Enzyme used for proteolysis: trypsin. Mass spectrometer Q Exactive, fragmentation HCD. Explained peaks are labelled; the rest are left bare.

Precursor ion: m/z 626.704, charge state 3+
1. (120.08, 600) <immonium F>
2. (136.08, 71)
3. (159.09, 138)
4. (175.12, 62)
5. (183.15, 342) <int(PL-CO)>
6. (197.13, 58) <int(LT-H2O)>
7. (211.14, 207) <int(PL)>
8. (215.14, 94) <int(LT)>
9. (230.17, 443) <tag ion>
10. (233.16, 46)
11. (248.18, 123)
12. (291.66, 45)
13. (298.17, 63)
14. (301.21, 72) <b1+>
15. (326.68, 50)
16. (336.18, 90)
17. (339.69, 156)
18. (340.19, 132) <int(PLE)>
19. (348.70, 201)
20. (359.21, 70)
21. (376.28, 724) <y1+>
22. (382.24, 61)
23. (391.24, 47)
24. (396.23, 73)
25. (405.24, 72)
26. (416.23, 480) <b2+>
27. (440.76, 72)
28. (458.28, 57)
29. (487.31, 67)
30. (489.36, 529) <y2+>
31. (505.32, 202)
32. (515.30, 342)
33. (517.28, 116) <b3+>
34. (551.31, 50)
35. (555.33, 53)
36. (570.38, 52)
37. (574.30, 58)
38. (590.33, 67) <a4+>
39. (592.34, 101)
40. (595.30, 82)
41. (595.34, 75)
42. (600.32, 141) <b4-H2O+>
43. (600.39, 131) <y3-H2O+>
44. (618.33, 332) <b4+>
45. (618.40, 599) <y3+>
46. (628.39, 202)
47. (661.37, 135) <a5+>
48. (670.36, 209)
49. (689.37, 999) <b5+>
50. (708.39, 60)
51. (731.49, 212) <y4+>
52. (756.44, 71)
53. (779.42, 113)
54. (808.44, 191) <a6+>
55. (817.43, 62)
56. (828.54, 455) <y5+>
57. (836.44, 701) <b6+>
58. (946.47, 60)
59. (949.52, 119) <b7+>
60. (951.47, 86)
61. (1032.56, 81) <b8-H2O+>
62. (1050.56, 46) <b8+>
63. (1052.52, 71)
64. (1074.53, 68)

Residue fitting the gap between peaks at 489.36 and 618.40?
The step is 129.04; glutamate (E) has residue mass 129.04 and matches it.

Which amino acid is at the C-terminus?
Lysine, i.e. K.

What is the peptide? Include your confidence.
1) [TMT6plex]-AN[Deamidated]TTAFLTPLEIK[TMT6plex] (prob. 99%)

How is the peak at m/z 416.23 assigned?
The signal at m/z 416.23 corresponds to b2+, namely the first 2 residues (AN), charge 1+.

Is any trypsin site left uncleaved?
None.

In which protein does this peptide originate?
CD2-associated protein (CD2AP, Q9Y5K6), residues 558 to 570.

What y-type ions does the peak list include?
y1, y2, y3, y4 and y5.